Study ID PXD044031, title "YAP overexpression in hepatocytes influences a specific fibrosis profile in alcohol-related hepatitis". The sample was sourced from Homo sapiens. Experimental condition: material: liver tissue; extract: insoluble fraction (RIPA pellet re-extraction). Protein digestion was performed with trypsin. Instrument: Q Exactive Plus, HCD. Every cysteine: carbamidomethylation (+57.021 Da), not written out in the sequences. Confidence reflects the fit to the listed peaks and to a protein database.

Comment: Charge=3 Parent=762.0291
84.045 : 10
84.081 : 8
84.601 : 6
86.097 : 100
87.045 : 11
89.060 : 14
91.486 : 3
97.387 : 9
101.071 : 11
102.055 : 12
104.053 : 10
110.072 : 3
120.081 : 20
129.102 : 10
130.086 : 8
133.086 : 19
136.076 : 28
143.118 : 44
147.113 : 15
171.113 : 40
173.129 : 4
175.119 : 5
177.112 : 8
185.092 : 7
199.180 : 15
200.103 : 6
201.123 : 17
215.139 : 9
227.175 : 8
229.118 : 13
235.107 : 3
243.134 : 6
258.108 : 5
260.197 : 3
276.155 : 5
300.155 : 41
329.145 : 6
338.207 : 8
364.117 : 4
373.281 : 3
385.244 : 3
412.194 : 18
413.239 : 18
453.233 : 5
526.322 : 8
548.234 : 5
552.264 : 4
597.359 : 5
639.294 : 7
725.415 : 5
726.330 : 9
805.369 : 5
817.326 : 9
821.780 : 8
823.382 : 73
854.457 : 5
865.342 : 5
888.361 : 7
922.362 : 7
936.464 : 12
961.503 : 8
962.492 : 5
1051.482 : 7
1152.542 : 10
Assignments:
| m/z | ion |
|---|---|
| 147.113 | y1 +K |
| 276.155 | y2 +E |
| 552.264 | y4 +FE |
| 639.294 | y5 +S |
| 726.330 | y6 +S |
| 823.382 | y7 +P |
| 412.194 | y7²⁺ |
| 936.464 | y8 +L |
| 1051.482 | y9 +D |
| 1152.542 | y10 +T |
| 171.113 | b2 +AV |
| 300.155 | b3 +E |
| 413.239 | b4 +I |
| 526.322 | b5 +L |
| 597.359 | b6 +A |
| 725.415 | b7 +Q |
| 854.457 | b8 +E |
| 129.102 | y1-H2O |
| 130.086 | y1-NH3 |
| 805.369 | y7-H2O |
| 143.118 | a2 |
| 385.244 | a4 |
| 185.092 | internal-PS |
| 199.180 | internal-IL-CO |
| 200.103 | internal-AQ |
| 201.123 | internal-VE-CO |
| 215.139 | internal-EI-CO |
| 227.175 | internal-IL |
| 229.118 | internal-VE |
| 235.107 | internal-SF |
| 243.134 | internal-EI |
| 258.108 | internal-QE |
| 329.145 | internal-AQE |
| 364.117 | internal-M[+15.9949]TD |
| 548.234 | internal-PSSFE |
| 84.045 | imm(E-H2O) |
| 84.081 | imm(K-NH3) |
| 86.097 | imm(L/I) |
| 101.071 | imm(Q) |
| 102.055 | imm(E) |
| 104.053 | imm(M) |
| 120.081 | imm(F) |
Interpretation: AVEILAQEMM[+15.9949]TDLPSSFEEK
Match confidence: 60%
Runners-up: AVEILAQEM[+15.9949]MTDLPSSFEEK (40%)
Observed mass: 2283.065 Da